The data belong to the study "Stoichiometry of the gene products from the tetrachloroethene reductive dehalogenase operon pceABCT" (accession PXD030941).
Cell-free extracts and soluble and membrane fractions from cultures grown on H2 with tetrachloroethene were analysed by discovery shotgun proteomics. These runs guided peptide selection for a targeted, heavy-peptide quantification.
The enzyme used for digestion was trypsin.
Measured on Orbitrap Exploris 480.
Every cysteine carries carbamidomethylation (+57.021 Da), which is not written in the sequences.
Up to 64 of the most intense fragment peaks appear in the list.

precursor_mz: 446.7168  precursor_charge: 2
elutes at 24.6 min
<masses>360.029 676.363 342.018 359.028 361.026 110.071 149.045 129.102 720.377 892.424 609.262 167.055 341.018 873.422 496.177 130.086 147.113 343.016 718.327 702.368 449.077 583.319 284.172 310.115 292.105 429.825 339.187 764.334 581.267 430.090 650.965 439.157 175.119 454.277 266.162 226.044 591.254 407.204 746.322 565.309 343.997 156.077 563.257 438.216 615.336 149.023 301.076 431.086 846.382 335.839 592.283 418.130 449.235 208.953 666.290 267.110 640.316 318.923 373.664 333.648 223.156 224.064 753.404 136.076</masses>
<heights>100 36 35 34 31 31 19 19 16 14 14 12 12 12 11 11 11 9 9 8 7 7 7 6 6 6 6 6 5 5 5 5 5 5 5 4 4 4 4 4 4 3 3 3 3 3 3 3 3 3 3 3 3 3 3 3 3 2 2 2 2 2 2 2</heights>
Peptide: GDHEGIHK (99%)
Mods: none; Mass error: -0.9 ppm; Share of listed intensity explained: 33%; Bonds covered: 6 of 7; Neutral mass: 891.419 Da; Peptide ends: one end was not made by the enzyme
Identified fragments: 147.113 = y1, 284.172 = y2, 454.277 = y4, 583.319 = y5, 720.377 = y6, 310.115 = b3, 439.157 = b4, 496.177 = b5, 609.262 = b6, 746.322 = b7, 373.664 = b7++, 129.102 = y1-H2O, 130.086 = y1-NH3, 266.162 = y2-H2O, 565.309 = y5-H2O, 702.368 = y6-H2O, 292.105 = b3-H2O, 591.254 = b6-H2O, 581.267 = a6, 718.327 = a7, 892.424 = precursor, 110.071 = H immonium